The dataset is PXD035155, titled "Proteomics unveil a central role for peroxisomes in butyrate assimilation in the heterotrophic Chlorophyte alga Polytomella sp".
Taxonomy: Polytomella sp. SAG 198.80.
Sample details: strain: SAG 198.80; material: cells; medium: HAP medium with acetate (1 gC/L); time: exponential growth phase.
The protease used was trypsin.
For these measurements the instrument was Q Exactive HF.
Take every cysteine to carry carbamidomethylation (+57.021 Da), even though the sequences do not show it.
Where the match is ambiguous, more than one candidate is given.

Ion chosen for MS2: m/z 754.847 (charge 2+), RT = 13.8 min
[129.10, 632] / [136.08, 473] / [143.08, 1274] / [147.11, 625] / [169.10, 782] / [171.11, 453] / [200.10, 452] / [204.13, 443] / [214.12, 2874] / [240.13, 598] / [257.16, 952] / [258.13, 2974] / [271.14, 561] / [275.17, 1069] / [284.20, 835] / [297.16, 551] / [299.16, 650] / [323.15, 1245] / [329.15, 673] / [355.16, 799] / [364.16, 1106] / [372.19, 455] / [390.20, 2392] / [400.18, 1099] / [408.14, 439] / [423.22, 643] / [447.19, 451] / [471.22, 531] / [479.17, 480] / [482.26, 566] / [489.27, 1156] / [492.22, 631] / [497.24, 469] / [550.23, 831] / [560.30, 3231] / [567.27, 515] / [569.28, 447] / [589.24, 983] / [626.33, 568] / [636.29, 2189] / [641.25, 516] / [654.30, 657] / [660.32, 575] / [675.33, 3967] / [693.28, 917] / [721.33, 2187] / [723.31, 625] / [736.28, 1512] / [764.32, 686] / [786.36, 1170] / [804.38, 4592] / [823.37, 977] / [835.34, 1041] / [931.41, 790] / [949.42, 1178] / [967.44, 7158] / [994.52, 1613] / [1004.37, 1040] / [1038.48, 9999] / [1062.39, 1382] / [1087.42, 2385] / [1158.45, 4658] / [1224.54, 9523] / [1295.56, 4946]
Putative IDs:
  AAAAGEAYEDAVDQK	99%
Mods: none
Formula: C63H97N17O26
Theoretical neutral mass: 1507.6791 Da
Backbone bonds with an ion: 12 of 14
Precursor neutral mass: 1507.679 Da
Order taken from the database: G5-E6
Ions assigned:
* 147.11 = y(1) +K
* 275.17 = y(2) +Q
* 390.20 = y(3) +D
* 489.27 = y(4) +V
* 560.30 = y(5) +A
* 675.33 = y(6) +D
* 804.38 = y(7) +E
* 967.44 = y(8) +Y
* 1038.48 = y(9) +A
* 1224.54 = y(11) +GE
* 143.08 = b(2) +AA
* 214.12 = b(3) +A
* 471.22 = b(6) +AGE
* 129.10 = y(1)-H2O
* 257.16 = y(2)-H2O
* 372.19 = y(3)-H2O
* 786.36 = y(7)-H2O
* 949.42 = y(8)-H2O
* 171.11 = internal AV
* 200.10 = internal AAG
* 271.14 = internal AAAG
* 329.15 = internal AAGE
* 408.14 = internal YED
* 479.17 = internal AYED
* 136.08 = Imm-Y